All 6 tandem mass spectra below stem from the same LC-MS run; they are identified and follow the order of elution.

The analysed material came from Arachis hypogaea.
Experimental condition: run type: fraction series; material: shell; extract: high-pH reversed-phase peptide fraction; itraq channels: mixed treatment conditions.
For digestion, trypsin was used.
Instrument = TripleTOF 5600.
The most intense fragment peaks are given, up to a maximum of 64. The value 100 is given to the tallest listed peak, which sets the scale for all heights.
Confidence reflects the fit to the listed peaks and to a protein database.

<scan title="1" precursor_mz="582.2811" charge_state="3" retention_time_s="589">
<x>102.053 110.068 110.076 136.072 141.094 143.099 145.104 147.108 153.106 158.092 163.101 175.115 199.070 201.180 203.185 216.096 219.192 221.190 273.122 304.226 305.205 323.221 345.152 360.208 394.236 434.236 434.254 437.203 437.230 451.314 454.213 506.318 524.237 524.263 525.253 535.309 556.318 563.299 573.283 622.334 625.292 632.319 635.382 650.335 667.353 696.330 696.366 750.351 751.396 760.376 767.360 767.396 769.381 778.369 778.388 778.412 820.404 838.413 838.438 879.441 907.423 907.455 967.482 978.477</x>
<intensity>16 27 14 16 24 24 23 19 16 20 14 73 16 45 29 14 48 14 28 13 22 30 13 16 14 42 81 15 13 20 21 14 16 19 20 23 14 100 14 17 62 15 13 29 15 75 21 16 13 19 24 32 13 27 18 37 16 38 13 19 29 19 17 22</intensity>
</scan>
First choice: (itraq8)-EESQEAAATSFDR
Estimated confidence: 0.99
Mass error: -0.2 ppm
Precursor neutral mass: 1743.821 Da
Fragment assignments: immonium E 102.053, y_1-NH3 158.092, internal SQ 216.096, y_2-NH3 273.122, b_1 434.254, y_4 524.237, a_2 535.309, b_2 563.299, a_3 622.334, y_5 625.292, b_3-H2O 632.319, b_3 650.335, y_6 696.330, y_7-NH3 750.351, b_4-H2O 760.376, y_7 767.360, b_4 778.388, y_8-H2O 820.404, y_8 838.413, b_5 907.423, b_6 978.477

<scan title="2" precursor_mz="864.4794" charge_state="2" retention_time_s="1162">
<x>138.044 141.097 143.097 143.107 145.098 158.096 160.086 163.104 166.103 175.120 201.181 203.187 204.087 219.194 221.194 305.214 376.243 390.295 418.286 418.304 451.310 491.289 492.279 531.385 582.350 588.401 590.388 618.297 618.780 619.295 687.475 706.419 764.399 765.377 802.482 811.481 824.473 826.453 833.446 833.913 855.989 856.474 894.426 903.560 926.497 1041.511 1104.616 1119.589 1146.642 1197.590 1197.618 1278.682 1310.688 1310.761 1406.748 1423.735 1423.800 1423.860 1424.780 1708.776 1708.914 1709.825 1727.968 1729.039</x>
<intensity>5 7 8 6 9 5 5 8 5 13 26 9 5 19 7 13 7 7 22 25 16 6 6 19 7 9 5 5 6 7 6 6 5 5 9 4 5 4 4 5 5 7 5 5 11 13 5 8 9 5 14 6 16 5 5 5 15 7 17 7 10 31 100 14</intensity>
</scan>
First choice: (itraq8)-IIGVDTNEMK(itraq8)
Estimated confidence: 0.99
Mass error: -17.7 ppm
Precursor neutral mass: 1726.944 Da
Fragment assignments: intact tag 305.214, a_1 390.295, b_1 418.304, y_1 451.310, b_2 531.385, y_2 582.350, b_3 588.401, b_4 687.475, b_5 802.482, parent-NH3++ 855.989, b_6 903.560, y_5 926.497, y_6 1041.511, b_8 1146.642, y_8 1197.618, y_9 1310.688

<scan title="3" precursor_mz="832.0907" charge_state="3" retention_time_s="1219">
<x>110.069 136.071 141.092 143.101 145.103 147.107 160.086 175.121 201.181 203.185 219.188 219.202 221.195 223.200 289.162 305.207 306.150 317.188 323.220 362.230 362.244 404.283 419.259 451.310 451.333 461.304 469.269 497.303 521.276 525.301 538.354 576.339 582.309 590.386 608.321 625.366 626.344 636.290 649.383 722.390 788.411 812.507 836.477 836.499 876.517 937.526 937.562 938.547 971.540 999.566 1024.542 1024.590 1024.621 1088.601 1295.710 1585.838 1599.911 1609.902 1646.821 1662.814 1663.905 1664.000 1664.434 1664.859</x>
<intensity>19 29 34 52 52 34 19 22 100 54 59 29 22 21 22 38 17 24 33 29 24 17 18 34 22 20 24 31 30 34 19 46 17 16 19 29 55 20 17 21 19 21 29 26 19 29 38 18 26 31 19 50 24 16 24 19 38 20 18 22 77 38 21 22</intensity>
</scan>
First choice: (itraq8)-GYTPLYSENLDPSSQSK(itraq8)
Estimated confidence: 0.90
Mass error: -13.9 ppm
Precursor neutral mass: 2493.250 Da
Fragment assignments: b_1 362.230, y_1 451.310, y_6++ 469.269, a_2 497.303, b_2 525.301, y_2 538.354, b_3 626.344, y_3-NH3 649.383, b_5 836.477, y_6 937.526

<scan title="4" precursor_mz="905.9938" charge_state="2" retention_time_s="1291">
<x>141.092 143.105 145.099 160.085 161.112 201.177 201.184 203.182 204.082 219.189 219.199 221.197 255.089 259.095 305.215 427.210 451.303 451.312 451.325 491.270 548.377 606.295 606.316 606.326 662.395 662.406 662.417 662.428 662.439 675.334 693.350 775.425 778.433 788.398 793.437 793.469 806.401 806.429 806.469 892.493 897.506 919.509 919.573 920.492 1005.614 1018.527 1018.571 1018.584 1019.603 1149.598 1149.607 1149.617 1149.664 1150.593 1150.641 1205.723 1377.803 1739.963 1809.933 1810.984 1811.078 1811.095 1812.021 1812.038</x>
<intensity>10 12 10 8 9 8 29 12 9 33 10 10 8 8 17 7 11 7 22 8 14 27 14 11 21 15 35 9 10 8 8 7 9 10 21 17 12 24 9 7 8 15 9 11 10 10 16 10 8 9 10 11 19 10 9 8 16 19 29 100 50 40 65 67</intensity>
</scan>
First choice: (itraq8)-EGDSLLVMPNK(itraq8)
Estimated confidence: 0.99
Mass error: -21.5 ppm
Precursor neutral mass: 1809.973 Da
Fragment assignments: intact tag 305.215, y_1 451.312, b_2 491.270, b_3 606.295, y_3 662.417, b_4-H2O 675.334, a_5 778.433, b_5-H2O 788.398, y_4 793.469, b_5 806.429, parent-NH3++ 897.506, b_6 919.509, y_6 1005.614, b_7 1018.571, b_8 1149.617, y_8 1205.723

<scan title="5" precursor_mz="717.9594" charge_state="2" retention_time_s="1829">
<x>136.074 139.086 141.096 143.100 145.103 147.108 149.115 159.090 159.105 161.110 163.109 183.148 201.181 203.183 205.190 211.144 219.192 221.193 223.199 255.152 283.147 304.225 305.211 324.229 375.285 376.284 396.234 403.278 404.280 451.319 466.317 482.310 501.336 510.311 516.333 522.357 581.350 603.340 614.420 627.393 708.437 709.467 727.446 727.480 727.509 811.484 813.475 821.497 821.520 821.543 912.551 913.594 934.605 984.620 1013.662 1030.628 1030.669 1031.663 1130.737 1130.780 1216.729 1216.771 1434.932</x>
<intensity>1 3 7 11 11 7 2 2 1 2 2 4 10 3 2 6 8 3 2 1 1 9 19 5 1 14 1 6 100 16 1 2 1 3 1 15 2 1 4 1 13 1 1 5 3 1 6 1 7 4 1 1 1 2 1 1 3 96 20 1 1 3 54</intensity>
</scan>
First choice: (itraq8)-VPILWAK(itraq8)
Estimated confidence: 0.99
Mass error: -12.3 ppm
Precursor neutral mass: 1433.904 Da
Fragment assignments: immonium W 159.090, internal PI-CO 183.148, internal PI 211.144, intact tag 305.211, internal PIL 324.229, a_1 376.284, b_1 404.280, y_1 451.319, b_2 501.336, internal PILW 510.311, y_6++ 516.333, y_2 522.357, internal PILWA 581.350, b_3 614.420, y_3 708.437, b_4 727.509, y_4 821.520, y_5 934.605, b_6 984.620, y_6 1031.663, parent 1434.932

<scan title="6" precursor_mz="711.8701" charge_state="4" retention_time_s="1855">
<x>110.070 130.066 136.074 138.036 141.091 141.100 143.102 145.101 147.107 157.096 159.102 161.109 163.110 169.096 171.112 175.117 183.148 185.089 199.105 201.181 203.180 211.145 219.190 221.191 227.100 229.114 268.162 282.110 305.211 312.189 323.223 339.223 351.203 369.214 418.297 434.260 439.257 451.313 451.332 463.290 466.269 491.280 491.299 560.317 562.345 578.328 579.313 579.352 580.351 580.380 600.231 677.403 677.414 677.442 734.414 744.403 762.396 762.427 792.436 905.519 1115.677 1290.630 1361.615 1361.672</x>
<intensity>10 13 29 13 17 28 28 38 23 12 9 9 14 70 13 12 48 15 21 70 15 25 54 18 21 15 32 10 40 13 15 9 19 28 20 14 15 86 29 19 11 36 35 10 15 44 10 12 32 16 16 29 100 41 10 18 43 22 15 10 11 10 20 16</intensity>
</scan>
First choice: (itraq8)-WSPSPSDDGGAPAVTPILDPEK(itraq8)
Estimated confidence: 0.90
Mass error: -10.2 ppm
Precursor neutral mass: 2843.451 Da
Fragment assignments: internal PAV 268.162, intact tag 305.211, internal TPI 312.189, internal PAVT 369.214, y_1 451.313, a_1 463.290, b_1 491.299, b_2-H2O 560.317, y_2-H2O 562.345, b_2 578.328, y_2 580.351, y_3 677.414, a_4 734.414, b_4-H2O 744.403, b_4 762.396, y_4 792.436, y_5 905.519, y_7 1115.677, b_11 1361.615